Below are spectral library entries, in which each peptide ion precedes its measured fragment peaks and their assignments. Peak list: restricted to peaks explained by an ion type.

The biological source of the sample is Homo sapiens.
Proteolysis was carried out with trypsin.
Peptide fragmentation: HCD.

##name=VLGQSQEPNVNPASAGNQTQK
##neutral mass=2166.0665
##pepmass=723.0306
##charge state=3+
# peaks
129.102 → 460 y1-H2O
141.102 → 919 int. PA-CO
147.113 → 719 y1
169.097 → 2387 int. PA
185.165 → 2732 a2
212.103 → 3303 int. PN
213.160 → 2340 b2
214.119 → 938 int. NV
238.119 → 2337 int. PAS-H2O
256.127 → 711 int. PAS
275.174 → 825 y2
283.141 → 595 int. NPA
376.219 → 1241 y3
425.215 → 2895 int. PNVN
613.332 → 1043 b6
618.322 → 1087 y5
675.342 → 5876 y6
742.375 → 4507 b7
746.375 → 3216 y7
833.415 → 10000 y8
904.445 → 1401 y9
953.478 → 2761 b9
1001.507 → 7795 y10
1052.527 → 2432 b10
1115.536 → 2618 y11
1166.582 → 3060 b11
Reliability: firm

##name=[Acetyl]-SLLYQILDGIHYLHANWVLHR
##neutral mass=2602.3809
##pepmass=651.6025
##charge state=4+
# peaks
110.072 → 1791 immonium H
136.076 → 5967 immonium Y
175.119 → 1786 y1
214.155 → 1322 int. QI-CO
215.139 → 4500 a2
225.124 → 10000 b2-H2O
242.150 → 576 int. QI
243.134 → 2742 b2
249.160 → 2556 int. LY-CO
277.155 → 823 int. LY
292.130 → 5508 int. YQ
301.130 → 646 int. HY
312.178 → 845 y2
338.208 → 3384 b3-H2O
356.217 → 558 b3
405.214 → 2529 int. LYQ
414.214 → 508 int. IHY
423.199 → 486 int. DGIH
425.263 → 1740 y3
501.272 → 583 b4-H2O
516.779 → 750 y8²⁺
518.297 → 640 int. LLYQ
524.332 → 1371 y4
539.293 → 630 y13³⁺
577.635 → 539 y14³⁺
615.330 → 823 y15³⁺
629.331 → 488 b5-H2O
654.854 → 829 y10²⁺
710.412 → 1176 y5
723.382 → 2852 y11²⁺
750.065 → 516 y18³⁺
808.435 → 3044 y13²⁺
808.936 → 3296 y13²⁺ iso1
824.453 → 1864 y6
857.442 → 495 y14-NH3²⁺
865.950 → 3621 y14²⁺
895.491 → 2311 y7
913.985 → 584 y15-NH3²⁺
922.492 → 4951 y15²⁺
970.524 → 516 b8-H2O
979.034 → 3774 y16²⁺
979.534 → 4978 y16²⁺ iso1
1032.550 → 2454 y8
1034.555 → 1633 y17-NH3²⁺
1043.065 → 637 y17²⁺
1043.562 → 992 y17²⁺ iso1
1145.635 → 1580 y9
1308.699 → 1098 y10
Reliability: firm

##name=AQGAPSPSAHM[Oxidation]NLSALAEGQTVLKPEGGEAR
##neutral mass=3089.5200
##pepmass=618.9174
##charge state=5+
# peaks
129.066 → 1274 int. GA
157.098 → 1246 int. PS-CO
157.134 → 1698 int. AL-CO
175.120 → 1445 y1
183.077 → 5225 b2-NH3
185.093 → 2163 int. PS
185.129 → 1235 int. AL
186.087 → 1868 int. QG
200.104 → 5723 b2
201.090 → 989 int. AE
201.123 → 1069 int. LS
242.187 → 1671 int. LK
246.157 → 4314 y2
257.125 → 3906 b3
300.167 → 1210 a4
311.135 → 1508 b4-NH3
328.161 → 3025 b4
358.173 → 1095 y7²⁺
422.220 → 1562 y8²⁺
432.221 → 1469 y4
478.765 → 1469 y9²⁺
489.244 → 1674 y5
528.298 → 2239 y10²⁺
578.821 → 3589 y11²⁺
662.854 → 959 y13-NH3²⁺
671.363 → 4231 y13²⁺
715.339 → 10000 y7
726.875 → 1281 y14-H2O²⁺
735.884 → 1406 y14²⁺
736.381 → 1631 y14²⁺ iso1
771.405 → 2410 y15²⁺
843.437 → 2141 y8
956.519 → 1144 y9
Reliability: good

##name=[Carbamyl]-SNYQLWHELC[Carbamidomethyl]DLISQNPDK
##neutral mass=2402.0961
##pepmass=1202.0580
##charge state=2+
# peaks
129.102 → 893 y1-H2O
130.086 → 786 y1-NH3
147.113 → 1543 y1
213.087 → 1439 int. PD
216.098 → 916 int. SQ
227.077 → 2446 b2-H2O
245.087 → 1333 b2
262.140 → 1659 y2
292.129 → 1398 int. YQ
324.146 → 818 int. WH
341.181 → 1241 y3-H2O
359.192 → 10000 y3
380.156 → 2527 a3
389.148 → 969 int. LC[Carbamidomethyl]D
406.172 → 823 int. NYQ
408.151 → 5273 b3
453.188 → 897 int. WHE
456.207 → 1823 y4-NH3
473.235 → 3823 y4
536.209 → 3232 b4
584.269 → 837 y5-NH3
649.292 → 3770 b5
688.324 → 6187 y6
784.876 → 1005 y13²⁺
801.409 → 1166 y7
914.493 → 1743 y8
954.413 → 1346 b7-H2O
972.430 → 1183 b7
1101.479 → 1388 b8
1189.540 → 1046 y10
1214.565 → 880 b9
1302.638 → 1388 y11
1431.677 → 1865 y12
1489.616 → 2056 b11
1568.734 → 2861 y13
1602.707 → 1273 b12
1754.812 → 1053 y14
Reliability: firm